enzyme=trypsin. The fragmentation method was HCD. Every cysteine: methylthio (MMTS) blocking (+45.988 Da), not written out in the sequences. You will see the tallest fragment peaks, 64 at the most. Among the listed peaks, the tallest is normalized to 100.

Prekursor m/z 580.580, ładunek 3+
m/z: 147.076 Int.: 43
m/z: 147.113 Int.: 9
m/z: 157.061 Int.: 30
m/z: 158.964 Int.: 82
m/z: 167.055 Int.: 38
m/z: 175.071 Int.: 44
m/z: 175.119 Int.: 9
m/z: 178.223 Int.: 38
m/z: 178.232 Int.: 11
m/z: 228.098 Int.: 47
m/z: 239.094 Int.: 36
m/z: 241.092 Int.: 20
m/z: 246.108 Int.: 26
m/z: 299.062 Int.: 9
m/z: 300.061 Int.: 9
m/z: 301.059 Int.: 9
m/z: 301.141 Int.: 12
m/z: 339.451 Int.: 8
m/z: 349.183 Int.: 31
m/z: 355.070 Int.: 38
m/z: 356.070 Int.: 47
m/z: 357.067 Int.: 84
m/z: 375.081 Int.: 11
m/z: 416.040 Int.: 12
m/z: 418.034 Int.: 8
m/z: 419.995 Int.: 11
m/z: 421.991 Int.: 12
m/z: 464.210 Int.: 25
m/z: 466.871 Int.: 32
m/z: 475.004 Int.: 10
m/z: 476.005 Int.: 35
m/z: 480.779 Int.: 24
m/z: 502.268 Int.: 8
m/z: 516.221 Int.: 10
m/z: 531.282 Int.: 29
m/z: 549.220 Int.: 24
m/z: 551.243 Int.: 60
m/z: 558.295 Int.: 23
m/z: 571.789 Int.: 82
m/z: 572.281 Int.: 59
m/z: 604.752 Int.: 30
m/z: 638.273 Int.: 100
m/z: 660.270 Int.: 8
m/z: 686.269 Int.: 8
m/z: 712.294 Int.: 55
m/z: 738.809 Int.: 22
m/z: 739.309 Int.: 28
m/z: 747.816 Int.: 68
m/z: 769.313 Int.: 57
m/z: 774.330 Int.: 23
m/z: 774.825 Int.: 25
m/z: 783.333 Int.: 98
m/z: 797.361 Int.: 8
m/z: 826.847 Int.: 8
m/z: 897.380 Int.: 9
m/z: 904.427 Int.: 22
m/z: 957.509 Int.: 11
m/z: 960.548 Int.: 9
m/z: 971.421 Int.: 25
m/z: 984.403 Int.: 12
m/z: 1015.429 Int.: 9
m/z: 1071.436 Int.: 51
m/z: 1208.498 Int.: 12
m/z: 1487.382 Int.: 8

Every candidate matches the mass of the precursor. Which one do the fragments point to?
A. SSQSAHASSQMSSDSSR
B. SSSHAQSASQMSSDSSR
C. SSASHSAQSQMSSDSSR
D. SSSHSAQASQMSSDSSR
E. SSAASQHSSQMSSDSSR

Answer: E
b and y ions matched: 13 for A, 12 for B, 14 for C, 12 for D and 18 for E.

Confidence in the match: almost certain, 99%
Peak annotations: 175.119 y1 +R | 349.183 y3 +SS | 464.210 y4 +D | 551.243 y5 +S | 638.273 y6 +S | 769.313 y7 +M | 897.380 y8 +Q | 984.403 y9 +S | 1071.436 y10 +S | 1208.498 y11 +H | 604.752 y11++ | 712.294 y13++ +SQ | 747.816 y14++ +A | 783.333 y15++ +A | 826.847 y16++ +S | 175.071 b2 +SS | 246.108 b3 +A | 971.421 b10 | 660.270 y12-NH3++ | 738.809 y14-H2O++ | 774.330 y15-H2O++ | 774.825 y15-NH3++ | 157.061 b2-H2O | 228.098 b3-H2O | 147.076 a2 | 739.309 y14-H2O++ 13C